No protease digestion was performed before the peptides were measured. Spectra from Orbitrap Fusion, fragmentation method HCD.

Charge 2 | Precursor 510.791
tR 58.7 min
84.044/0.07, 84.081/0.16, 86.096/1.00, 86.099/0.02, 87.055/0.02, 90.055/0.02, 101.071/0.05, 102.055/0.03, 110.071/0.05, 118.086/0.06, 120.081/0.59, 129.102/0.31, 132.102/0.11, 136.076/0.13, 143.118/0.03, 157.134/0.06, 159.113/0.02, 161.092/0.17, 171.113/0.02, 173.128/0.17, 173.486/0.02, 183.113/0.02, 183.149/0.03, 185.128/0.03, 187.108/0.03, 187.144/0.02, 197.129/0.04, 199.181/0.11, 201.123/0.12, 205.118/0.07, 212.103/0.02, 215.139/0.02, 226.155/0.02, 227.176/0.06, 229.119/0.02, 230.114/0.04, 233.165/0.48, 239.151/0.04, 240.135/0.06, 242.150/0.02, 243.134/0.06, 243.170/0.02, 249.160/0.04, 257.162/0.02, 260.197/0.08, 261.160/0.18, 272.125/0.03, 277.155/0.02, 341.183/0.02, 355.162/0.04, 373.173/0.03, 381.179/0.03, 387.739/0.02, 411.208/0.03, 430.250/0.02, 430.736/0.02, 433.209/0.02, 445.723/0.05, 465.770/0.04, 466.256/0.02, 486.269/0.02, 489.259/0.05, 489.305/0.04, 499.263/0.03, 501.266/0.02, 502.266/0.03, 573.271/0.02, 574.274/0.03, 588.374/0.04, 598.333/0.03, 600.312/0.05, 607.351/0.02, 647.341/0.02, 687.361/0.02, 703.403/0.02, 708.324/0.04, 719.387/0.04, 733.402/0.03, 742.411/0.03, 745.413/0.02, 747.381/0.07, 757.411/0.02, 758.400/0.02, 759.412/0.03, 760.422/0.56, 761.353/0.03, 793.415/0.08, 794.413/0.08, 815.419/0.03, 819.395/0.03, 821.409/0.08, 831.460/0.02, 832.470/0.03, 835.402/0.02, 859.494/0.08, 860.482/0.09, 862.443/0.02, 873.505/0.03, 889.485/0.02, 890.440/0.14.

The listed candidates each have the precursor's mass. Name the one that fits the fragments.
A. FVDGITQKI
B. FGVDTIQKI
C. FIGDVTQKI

Best fit: C
Matching the b and y ions to the spectrum gives 5 for A, 4 for B and 10 for C.

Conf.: 0.99
Interpreted peaks:
  132.102 y1
  260.197 y2
  489.305 y4
  588.374 y5
  703.403 y6
  760.422 y7
  873.505 y8
  261.160 b2
  433.209 b4
  889.485 b8
  243.170 y2-NH3
  742.411 y7-H2O
  233.165 a2
  143.118 internal-IG-CO
  171.113 internal-IG
  173.128 internal-VT-CO
  183.113 internal-VT-H2O
  201.123 internal-VT
  212.103 internal-TQ-H2O
  230.114 internal-TQ
  257.162 internal-QK
  272.125 internal-GDV
  373.173 internal-GDVT
  84.044 Imm-Q-NH3
  84.081 Imm-K-NH3
  86.096 Imm-L/I
  101.071 Imm-Q
  120.081 Imm-F